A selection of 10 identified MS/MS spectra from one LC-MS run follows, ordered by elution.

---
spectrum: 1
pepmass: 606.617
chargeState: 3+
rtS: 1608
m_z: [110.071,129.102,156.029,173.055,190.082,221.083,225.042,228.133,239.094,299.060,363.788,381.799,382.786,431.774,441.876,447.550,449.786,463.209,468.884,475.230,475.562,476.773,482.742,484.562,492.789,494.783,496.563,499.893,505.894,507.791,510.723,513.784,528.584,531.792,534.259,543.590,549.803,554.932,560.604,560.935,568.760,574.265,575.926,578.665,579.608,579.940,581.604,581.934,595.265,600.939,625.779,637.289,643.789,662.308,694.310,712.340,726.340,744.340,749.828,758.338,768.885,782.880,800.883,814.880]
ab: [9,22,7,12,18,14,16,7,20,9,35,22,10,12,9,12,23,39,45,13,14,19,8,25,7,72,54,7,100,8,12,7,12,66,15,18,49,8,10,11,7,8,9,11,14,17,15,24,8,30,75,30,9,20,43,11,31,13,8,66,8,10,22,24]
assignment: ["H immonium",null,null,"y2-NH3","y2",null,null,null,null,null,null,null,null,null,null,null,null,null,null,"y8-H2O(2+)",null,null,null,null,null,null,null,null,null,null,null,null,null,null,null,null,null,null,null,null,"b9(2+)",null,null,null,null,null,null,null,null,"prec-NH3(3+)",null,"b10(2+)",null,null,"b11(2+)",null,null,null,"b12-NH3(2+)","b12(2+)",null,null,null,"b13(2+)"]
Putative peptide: ERPSAYM(ox)REHNQLNG
P(correct): 0.90
Could also be: none
Molecular formula: C74H116N26O26S
Calculated mass: 1816.8275 Da
Explained intensity: 19%
Bonds covered: 5 of 14
From protein: Transmembrane glycoprotein NMB (GPNMB, Q14956)
Observed mass: 1816.829 Da

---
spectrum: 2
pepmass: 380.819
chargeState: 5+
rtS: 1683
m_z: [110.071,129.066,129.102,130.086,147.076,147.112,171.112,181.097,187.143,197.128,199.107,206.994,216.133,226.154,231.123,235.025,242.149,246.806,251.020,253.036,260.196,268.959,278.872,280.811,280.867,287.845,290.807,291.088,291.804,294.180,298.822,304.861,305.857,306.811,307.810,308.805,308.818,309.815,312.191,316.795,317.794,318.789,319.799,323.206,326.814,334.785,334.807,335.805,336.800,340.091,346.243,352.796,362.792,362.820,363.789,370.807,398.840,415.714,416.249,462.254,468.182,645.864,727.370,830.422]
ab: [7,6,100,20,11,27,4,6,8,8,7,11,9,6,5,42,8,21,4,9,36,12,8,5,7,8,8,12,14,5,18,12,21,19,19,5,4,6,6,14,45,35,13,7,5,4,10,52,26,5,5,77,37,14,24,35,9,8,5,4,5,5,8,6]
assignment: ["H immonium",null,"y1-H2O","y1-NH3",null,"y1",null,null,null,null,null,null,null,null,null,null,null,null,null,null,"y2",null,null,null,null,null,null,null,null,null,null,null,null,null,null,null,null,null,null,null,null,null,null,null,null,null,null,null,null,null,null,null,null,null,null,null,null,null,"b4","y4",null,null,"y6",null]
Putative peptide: ISSKLQLM(ox)KKHQSDLK
P(correct): 0.90
Could also be: none
Molecular formula: C82H146N24O25S
Calculated mass: 1899.0612 Da
Explained intensity: 21%
Bonds covered: 5 of 15
From protein: Hematopoietic progenitor cell antigen CD34 (CD34, P28906)
Observed mass: 1899.059 Da

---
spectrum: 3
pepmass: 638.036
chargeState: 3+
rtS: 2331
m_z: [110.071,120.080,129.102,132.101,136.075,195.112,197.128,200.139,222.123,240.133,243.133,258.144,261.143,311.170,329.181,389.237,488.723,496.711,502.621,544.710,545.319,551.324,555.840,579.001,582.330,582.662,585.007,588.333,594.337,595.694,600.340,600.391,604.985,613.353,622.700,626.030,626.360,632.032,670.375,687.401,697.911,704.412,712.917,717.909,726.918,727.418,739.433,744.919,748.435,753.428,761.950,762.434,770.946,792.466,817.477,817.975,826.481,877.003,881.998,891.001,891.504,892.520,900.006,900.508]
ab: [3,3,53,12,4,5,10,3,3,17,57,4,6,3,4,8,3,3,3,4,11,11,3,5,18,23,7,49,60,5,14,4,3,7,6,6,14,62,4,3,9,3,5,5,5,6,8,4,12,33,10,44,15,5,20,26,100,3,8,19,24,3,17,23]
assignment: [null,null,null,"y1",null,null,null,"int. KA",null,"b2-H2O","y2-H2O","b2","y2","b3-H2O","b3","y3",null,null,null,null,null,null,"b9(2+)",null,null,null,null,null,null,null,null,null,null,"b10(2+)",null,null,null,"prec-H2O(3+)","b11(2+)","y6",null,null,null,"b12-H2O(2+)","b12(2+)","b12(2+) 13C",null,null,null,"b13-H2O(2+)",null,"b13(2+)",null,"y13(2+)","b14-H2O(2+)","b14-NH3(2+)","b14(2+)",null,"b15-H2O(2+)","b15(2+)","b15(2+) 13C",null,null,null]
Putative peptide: EKAVLRKERDNLAKEL
P(correct): 0.99
Could also be: none
Molecular formula: C82H146N26O26
Calculated mass: 1911.0902 Da
Explained intensity: 52%
Bonds covered: 9 of 15
From protein: Plasmalemma vesicle-associated protein (PLVAP, Q9BX97)
Observed mass: 1911.086 Da

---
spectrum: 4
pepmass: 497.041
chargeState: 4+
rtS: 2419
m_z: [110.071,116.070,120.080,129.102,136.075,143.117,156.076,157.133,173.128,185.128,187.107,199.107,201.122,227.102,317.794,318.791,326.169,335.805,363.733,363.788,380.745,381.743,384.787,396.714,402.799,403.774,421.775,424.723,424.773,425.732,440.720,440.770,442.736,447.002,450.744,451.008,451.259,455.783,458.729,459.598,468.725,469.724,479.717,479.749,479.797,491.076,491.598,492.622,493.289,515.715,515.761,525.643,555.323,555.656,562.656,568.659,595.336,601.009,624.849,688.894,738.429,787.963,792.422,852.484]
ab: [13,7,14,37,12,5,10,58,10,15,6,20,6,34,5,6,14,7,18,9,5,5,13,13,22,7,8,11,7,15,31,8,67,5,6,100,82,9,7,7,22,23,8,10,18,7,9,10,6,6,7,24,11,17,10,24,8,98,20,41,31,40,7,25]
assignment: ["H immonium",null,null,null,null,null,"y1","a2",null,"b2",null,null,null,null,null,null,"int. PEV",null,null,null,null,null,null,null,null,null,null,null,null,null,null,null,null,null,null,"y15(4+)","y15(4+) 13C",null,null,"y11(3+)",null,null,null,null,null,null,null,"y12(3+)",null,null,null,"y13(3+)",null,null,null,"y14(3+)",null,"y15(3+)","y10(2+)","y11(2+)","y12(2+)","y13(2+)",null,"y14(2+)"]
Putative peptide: ALPEVVKSQRPLQRQVH
P(correct): 0.90
Could also be: none
Molecular formula: C87H149N29O24
Calculated mass: 1984.1330 Da
Explained intensity: 50%
Bonds covered: 7 of 16
From protein: Olfactomedin-like protein 2B (OLFML2B, Q68BL8)
Observed mass: 1984.135 Da

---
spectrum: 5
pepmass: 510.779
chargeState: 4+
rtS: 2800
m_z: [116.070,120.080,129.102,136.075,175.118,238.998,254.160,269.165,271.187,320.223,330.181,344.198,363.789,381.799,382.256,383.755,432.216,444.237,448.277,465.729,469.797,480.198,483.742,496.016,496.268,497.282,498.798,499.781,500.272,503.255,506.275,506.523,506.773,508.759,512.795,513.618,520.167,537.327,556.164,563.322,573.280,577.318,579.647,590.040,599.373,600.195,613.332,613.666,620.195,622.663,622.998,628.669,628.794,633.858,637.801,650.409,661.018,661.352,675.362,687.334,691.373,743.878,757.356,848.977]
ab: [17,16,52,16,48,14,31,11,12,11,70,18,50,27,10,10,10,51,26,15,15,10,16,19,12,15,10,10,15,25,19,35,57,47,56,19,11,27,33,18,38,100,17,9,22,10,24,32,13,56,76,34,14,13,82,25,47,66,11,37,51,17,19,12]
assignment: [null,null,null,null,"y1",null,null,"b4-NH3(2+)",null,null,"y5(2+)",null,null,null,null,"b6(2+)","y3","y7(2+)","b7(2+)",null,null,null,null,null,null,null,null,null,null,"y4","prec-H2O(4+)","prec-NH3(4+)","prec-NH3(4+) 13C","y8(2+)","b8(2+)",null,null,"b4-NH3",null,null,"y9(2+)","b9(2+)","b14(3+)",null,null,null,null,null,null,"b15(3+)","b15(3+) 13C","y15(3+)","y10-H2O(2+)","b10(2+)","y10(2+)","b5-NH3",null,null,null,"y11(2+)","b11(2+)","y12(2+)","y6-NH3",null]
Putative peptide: RRIQLVEEELDRAQER
P(correct): 0.99
Could also be: none
Molecular formula: C84H146N30O29
Calculated mass: 2039.0872 Da
Explained intensity: 59%
Bonds covered: 13 of 15
Observed mass: 2039.087 Da

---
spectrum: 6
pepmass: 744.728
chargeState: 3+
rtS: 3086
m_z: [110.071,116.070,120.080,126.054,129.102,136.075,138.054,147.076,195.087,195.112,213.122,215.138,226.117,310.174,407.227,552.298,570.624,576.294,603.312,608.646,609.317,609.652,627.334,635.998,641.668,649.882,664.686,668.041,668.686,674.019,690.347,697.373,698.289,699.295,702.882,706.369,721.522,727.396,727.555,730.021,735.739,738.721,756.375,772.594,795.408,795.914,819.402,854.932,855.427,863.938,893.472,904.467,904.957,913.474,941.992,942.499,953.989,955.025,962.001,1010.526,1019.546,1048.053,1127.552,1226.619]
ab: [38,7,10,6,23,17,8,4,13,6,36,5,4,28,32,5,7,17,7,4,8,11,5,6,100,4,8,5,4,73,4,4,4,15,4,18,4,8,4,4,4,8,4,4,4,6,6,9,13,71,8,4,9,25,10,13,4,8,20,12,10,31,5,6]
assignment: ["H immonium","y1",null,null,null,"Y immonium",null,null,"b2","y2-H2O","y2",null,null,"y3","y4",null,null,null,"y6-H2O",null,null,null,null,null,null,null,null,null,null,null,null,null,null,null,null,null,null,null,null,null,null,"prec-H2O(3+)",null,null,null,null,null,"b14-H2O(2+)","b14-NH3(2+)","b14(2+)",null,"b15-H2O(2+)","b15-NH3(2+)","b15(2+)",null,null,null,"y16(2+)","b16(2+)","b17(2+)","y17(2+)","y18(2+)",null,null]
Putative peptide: HGEAQVKIWRRSYDVPPPP
P(correct): 0.90
Could also be: none
Molecular formula: C102H154N30O27
Calculated mass: 2231.1600 Da
Explained intensity: 47%
Bonds covered: 8 of 18
Observed mass: 2231.162 Da

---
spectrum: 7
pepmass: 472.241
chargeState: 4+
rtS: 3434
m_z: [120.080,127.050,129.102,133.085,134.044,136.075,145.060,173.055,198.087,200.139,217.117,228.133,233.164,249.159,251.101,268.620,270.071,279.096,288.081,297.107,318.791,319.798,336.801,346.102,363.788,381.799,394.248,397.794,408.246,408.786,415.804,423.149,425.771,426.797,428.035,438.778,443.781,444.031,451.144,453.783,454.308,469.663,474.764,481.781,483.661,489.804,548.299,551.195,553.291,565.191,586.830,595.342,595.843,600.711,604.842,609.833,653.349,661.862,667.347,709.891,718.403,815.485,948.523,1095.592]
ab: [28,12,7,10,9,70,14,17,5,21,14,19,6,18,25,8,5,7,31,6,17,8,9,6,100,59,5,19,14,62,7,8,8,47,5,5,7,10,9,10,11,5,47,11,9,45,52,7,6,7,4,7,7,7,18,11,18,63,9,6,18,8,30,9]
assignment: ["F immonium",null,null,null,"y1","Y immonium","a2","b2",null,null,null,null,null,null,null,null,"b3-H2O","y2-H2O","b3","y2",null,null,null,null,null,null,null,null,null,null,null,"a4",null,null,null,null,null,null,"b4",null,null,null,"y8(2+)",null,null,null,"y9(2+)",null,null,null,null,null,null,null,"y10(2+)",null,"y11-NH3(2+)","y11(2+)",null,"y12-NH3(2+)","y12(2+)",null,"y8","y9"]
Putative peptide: DGDYINIFPKRKAAYD
P(correct): 0.99
Could also be: none
Molecular formula: C86H128N22O26
Calculated mass: 1884.9370 Da
Explained intensity: 40%
Bonds covered: 9 of 15
From protein: Adhesion G protein-coupled receptor L4 (ADGRL4, Q9HBW9)
Observed mass: 1884.935 Da

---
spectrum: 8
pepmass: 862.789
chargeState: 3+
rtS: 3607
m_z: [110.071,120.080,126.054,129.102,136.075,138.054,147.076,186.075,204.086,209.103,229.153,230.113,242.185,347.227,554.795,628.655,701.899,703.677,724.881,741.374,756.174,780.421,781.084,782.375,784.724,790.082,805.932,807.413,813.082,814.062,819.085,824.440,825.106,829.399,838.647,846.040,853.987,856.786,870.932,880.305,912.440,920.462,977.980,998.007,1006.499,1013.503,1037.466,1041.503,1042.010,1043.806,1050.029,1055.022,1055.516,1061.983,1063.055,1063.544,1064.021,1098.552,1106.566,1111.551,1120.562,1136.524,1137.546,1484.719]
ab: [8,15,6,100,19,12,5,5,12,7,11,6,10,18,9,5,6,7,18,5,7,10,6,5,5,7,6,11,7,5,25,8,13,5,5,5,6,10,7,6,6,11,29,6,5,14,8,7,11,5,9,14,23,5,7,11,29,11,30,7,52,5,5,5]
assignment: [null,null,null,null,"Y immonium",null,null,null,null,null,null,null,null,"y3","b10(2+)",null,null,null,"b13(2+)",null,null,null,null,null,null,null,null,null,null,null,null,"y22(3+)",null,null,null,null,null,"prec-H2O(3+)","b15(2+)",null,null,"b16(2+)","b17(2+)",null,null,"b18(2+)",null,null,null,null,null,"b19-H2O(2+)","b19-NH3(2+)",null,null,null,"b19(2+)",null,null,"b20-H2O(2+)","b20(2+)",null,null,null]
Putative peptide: DQPRSAPSLRPKDYEVDATLKSL
P(correct): 0.90
Could also be: none
Molecular formula: C112H184N32O38
Calculated mass: 2585.3449 Da
Explained intensity: 35%
Bonds covered: 9 of 22
From protein: Collagen alpha-2(I) chain (COL1A2, P08123)
Observed mass: 2585.345 Da

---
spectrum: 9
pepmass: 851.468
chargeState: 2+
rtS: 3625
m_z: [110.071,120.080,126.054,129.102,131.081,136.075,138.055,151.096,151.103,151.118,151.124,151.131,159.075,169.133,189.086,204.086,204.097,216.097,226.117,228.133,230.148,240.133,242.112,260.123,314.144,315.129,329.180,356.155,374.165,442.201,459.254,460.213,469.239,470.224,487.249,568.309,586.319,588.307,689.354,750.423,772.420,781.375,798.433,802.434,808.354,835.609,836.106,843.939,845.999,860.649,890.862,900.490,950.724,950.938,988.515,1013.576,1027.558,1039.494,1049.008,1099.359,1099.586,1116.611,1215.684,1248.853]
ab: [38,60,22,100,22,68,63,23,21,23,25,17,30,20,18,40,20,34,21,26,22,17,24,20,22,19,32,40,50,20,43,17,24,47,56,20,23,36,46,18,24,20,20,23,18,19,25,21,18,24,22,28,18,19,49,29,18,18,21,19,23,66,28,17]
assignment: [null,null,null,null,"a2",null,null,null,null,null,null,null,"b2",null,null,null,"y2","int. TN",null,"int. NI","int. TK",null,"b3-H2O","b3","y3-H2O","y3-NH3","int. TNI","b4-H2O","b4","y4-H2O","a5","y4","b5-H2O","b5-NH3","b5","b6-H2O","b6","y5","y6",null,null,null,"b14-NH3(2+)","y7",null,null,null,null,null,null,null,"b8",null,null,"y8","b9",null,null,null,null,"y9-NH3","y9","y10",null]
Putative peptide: SATNIVKWITKQQNA
P(correct): 0.99
Could also be: none
Molecular formula: C75H124N22O23
Calculated mass: 1700.9210 Da
Explained intensity: 51%
Bonds covered: 11 of 14
From protein: Alpha-2-macroglobulin (A2M, P01023)
Observed mass: 1700.921 Da

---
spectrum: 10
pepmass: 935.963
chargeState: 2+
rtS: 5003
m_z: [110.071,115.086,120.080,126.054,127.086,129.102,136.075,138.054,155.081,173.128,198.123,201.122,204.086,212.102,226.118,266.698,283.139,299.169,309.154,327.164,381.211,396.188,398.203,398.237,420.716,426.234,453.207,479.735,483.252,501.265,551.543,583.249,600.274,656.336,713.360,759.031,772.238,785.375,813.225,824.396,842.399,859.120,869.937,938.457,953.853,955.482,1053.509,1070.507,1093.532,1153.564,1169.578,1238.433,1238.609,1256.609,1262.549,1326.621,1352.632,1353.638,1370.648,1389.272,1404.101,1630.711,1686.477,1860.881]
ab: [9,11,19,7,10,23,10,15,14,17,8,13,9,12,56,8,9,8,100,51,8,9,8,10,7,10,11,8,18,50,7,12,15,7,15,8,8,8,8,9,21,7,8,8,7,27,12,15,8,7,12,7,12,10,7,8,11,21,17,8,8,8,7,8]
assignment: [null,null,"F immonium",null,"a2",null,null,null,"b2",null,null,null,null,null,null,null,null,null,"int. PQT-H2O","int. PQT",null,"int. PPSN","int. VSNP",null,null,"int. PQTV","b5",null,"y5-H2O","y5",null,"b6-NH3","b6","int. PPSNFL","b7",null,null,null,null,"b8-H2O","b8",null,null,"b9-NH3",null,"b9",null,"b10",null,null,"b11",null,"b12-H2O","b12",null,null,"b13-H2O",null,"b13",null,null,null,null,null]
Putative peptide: GPPSNFLEIDVSNPQTVG
P(correct): 0.99
Could also be: none
Molecular formula: C82H127N21O29
Calculated mass: 1869.9109 Da
Explained intensity: 54%
Bonds covered: 10 of 17
From protein: Sorting nexin-3 (SNX3, O60493)
Observed mass: 1869.911 Da

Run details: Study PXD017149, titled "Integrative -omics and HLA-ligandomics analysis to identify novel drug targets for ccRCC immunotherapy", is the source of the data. The sample analysed here came from Homo sapiens. HLA ligandomics of clear cell renal cell carcinoma tumors, paired non-tumor kidney tissue and benign tissues was used to find tumor-exclusive HLA-presented peptides. These were intersected with ccRCC-enriched pathway genes from transcriptomics to propose immunotherapy targets. HLA class I (W6/32) and class II (Tü39, L243) peptide complexes immunoaffinity purified from tissue; peptides analysed by reversed-phase nanoLC-MS/MS on LTQ Orbitrap, five technical replicates per sample; Proteome Discoverer search, unspecific cleavage, 5% FDR. The samples were not digested with a protease. Precursors were fragmented using HCD; instrument: LTQ Orbitrap.